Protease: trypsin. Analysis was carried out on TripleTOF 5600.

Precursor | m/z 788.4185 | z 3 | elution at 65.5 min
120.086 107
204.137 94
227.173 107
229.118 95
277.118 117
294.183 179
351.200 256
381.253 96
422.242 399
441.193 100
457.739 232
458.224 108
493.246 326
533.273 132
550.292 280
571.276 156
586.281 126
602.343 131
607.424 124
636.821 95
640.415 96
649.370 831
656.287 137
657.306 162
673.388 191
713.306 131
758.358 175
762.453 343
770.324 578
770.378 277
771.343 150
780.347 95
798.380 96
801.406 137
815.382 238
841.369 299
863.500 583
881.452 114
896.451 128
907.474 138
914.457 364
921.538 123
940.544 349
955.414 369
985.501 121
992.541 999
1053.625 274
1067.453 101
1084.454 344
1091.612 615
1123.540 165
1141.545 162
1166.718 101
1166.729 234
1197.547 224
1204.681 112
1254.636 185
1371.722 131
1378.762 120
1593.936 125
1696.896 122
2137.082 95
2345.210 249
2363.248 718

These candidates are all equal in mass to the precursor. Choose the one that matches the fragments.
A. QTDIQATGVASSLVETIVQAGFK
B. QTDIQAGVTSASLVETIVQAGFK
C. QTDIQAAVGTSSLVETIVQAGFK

A - QTDIQATGVASSLVETIVQAGFK. Matching b and y ions: 18 for A, 14 for B and 15 for C.

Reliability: confident
Ions assigned: 992.54 y9; 649.37 y6; 2363.25 precursor; 1091.61 y10; 863.50 y8; 422.24 y4; 914.46 b9; 762.45 y7; 550.29 y5; 351.20 y3; 815.38 b8; 1254.64 b13-H2O; 294.18 y2; 758.36 b7; 1141.55 b12-H2O; 533.27 y5-NH3; 1371.72 b14; 896.45 b9-H2O; 586.28 b5; 1696.90 b17-H2O; 985.50 b10; 1378.76 y13; 1204.68 y11; 458.22 b4; 441.19 b4-NH3; 229.12 DI internal